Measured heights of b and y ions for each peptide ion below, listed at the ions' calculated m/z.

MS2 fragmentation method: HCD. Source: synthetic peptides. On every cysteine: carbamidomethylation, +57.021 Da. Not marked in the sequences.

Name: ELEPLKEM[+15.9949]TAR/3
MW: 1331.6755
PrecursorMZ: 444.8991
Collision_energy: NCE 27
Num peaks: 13
175.119 3 y1
243.134 7 b2
246.156 2 y2
312.145 1 y5(2+)
347.204 5 y3
376.192 22 y6(2+)
432.734 17 y7(2+)
481.260 100 y8(2+)
494.239 3 y4
545.782 6 y9(2+)
623.282 8 y5
751.377 8 y6
864.461 2 y7

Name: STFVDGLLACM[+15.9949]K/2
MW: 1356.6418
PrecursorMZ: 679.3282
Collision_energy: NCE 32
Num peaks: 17
147.113 4 y1
189.087 27 b2
294.148 24 y2
336.155 32 b3
435.224 7 b4
454.179 46 y3
462.220 4 y8(2+)
525.216 70 y4
550.251 3 b5
585.288 3 y10(2+)
638.300 54 y5
720.356 3 b7
751.384 11 y6
808.406 54 y7
923.432 100 y8
1022.501 39 y9
1169.569 14 y10

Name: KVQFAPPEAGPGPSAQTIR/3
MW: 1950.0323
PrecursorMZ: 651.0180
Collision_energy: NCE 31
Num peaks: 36
175.119 14 y1
228.171 2 b2
287.671 3 b5(2+)
288.203 3 y2
336.197 10 b6(2+)
356.229 4 b3
384.724 5 b7(2+)
386.719 58 y7(2+)
389.251 7 y3
415.230 10 y8(2+)
449.245 6 b8(2+)
463.756 100 y9(2+)
484.764 3 b9(2+)
492.267 28 y10(2+)
503.298 5 b4
513.274 3 b10(2+)
517.309 15 y4
527.786 4 y11(2+)
574.335 59 b5
588.346 26 y5
640.833 7 y13(2+)
671.388 15 b6
675.378 18 y6
689.360 38 y14(2+)
772.431 66 y7
829.453 50 y8
862.442 2 y17(2+)
897.483 27 b8
926.505 51 y9
968.520 13 b9
983.527 25 y10
1025.542 29 b10
1054.564 11 y11
1179.616 3 b12
1183.607 3 y12
1280.659 3 y13

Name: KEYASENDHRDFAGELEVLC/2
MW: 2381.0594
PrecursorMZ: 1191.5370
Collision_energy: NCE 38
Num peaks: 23
179.048 100 y1
258.145 25 b2
292.133 31 y2
421.208 20 b3
492.245 14 b4
579.277 6 b5
673.292 8 b11(2+)
708.320 4 b6
746.826 38 b12(2+)
782.345 15 b13(2+)
810.856 14 b14(2+)
875.377 54 b15(2+)
902.402 5 y15(2+)
931.919 23 b16(2+)
937.390 21 b8
996.440 32 b17(2+)
1074.449 7 b9
1230.550 8 b10
1308.625 8 y11
1345.577 13 b11
1445.684 28 y12
1492.645 10 b12
1674.754 4 y14

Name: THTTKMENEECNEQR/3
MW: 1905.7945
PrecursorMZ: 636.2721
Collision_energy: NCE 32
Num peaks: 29
175.119 9 y1
221.108 4 b4(2+)
239.114 81 b2
303.178 23 y2
340.162 8 b3
353.650 3 y5(2+)
415.197 7 b7(2+)
432.220 9 y3
441.209 3 b4
472.219 3 b8(2+)
536.740 5 b9(2+)
546.263 21 y4
569.304 2 b5
601.261 4 b10(2+)
604.236 2 y9(2+)
700.345 3 b6
706.294 52 y5
733.804 17 y11(2+)
784.327 17 y12(2+)
802.819 2 b13(2+)
829.387 6 b7
834.851 82 y13(2+)
835.336 100 y6
943.430 1 b8
964.379 20 y7
1072.473 3 b9
1078.422 18 y8
1207.464 12 y9
1338.505 11 y10

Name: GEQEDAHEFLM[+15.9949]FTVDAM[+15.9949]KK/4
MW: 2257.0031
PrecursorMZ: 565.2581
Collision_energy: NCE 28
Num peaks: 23
147.113 35 y1
187.071 100 b2
247.144 8 y4(2+)
304.657 8 y5(2+)
315.130 10 b3
354.191 8 y6(2+)
404.715 15 y7(2+)
478.250 22 y8(2+)
493.280 22 y4
551.767 30 y9(2+)
567.278 18 y14(3+)
605.620 20 y15(3+)
608.307 67 y5
648.634 58 y16(3+)
681.843 10 y11(2+)
691.320 83 y17(3+)
707.376 73 y6
746.365 22 y12(2+)
808.423 38 y7
850.413 8 y14(2+)
907.926 12 y15(2+)
955.492 25 y8
972.448 10 y16(2+)